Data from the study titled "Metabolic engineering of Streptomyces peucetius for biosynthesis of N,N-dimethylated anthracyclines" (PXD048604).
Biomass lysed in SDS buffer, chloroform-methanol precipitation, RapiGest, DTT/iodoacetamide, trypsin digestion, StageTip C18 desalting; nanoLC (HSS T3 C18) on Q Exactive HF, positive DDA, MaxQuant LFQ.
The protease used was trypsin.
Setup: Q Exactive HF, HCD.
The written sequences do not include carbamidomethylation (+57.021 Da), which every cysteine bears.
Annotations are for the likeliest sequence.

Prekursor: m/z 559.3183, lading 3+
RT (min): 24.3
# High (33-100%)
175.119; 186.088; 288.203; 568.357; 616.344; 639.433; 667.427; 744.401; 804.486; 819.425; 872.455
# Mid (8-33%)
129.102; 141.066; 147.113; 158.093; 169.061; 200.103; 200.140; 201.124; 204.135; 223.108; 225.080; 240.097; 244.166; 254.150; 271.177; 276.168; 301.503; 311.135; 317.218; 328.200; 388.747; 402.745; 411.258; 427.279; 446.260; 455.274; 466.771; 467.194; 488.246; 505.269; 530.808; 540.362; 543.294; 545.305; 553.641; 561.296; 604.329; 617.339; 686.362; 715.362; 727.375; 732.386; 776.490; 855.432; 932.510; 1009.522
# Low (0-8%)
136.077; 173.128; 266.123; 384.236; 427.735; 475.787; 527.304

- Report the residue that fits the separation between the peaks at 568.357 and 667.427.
  Gap 99.070: valine (V), residue mass 99.068.

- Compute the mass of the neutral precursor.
  Using (m/z − 1.00728) × 3, the mass is 1674.933 Da.

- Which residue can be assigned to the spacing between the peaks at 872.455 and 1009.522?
  For a gap of 137.067, the match is histidine (H), with residue mass 137.059.

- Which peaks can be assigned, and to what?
  y1 at 175.119 | y2 at 288.203 | y4 at 545.305 | y5 at 616.344 | y6 at 744.401 | y7 at 872.455 | y8 at 1009.522 | y8^2+ at 505.269 | b3 at 384.236 | b4 at 455.274 | b5 at 568.357 | b6 at 667.427 | b7 at 804.486 | b7^2+ at 402.745 | b8^2+ at 466.771 | b9^2+ at 530.808 | y1-NH3 at 158.093 | y2-NH3 at 271.177 | y6-NH3 at 727.375 | y7-NH3 at 855.432 | b5-NH3^2+ at 276.168 | b12-NH3^2+ at 686.362 | a4 at 427.279 | a5 at 540.362 | a6 at 639.433 | a7 at 776.490 | parent-NH3^3+ at 553.641 | internal QA at 200.103 | internal HQ at 266.123

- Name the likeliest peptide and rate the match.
  RVQAIVHQQAQELR [0.99]
Likely co-fragmented peptide: ANISQGTELGK (2+, m/z 559.30): y1 at 147.113 | b2 at 186.088 | y2 at 204.135 | y3 at 317.218 | y4 at 446.260 | y6 at 604.329 | y7 at 732.386 | y8 at 819.425 | y9 at 932.510